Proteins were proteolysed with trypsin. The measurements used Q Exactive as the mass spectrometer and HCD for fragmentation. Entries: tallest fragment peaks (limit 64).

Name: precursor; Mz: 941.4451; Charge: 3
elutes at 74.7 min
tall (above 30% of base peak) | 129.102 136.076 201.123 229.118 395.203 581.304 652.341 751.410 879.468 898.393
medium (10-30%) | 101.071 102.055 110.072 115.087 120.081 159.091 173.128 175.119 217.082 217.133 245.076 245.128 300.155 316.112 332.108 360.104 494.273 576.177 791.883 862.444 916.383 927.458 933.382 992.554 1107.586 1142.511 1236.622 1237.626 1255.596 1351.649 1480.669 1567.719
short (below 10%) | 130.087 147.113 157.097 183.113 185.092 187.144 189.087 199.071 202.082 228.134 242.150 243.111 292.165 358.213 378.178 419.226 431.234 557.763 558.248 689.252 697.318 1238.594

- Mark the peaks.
  imm(Q) at 101.07; imm(E) at 102.06; imm(F) at 120.08; int VG-CO at 129.10; imm(Y) at 136.08; int VG at 157.10; int IS-CO at 173.13; y1 at 175.12; int IS-H2O at 183.11; int ES-CO at 189.09; int ES-H2O at 199.07; int IS at 201.12; int SN at 202.08; int ES at 217.08; int PF-CO at 217.13; int QV at 228.13; int DI at 229.12; int IQ at 242.15; int ED at 245.08; int PF at 245.13; b2 at 292.17; int SED at 332.11; int PFI at 358.21; int DED at 360.10; y3-NH3 at 378.18; y3 at 395.20; y8-H2O++ at 431.23; y4 at 494.27; y5 at 581.30; y6 at 652.34; b5 at 697.32; y7 at 751.41; y8-NH3 at 862.44; y8 at 879.47; b7 at 898.39; y9 at 992.55; y10 at 1107.59; b9 at 1142.51; y11 at 1236.62; y11 M+1 at 1237.63; b10 at 1255.60; y12 at 1351.65; y14 at 1567.72

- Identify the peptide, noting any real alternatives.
  YKFEESNPFISEDEDIQVASVGYR
Estimated probability: 99%

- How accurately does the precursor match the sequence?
  Computed m/z 941.4434, giving +1.8 ppm error.

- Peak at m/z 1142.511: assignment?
  Ion b9 is the peak at m/z 1142.511: the first 9 residues (YKFEESNPF), charge 1+.

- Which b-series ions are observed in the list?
  b2, b5, b7, b9 and b10.

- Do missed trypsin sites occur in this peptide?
  1 missed: after K2.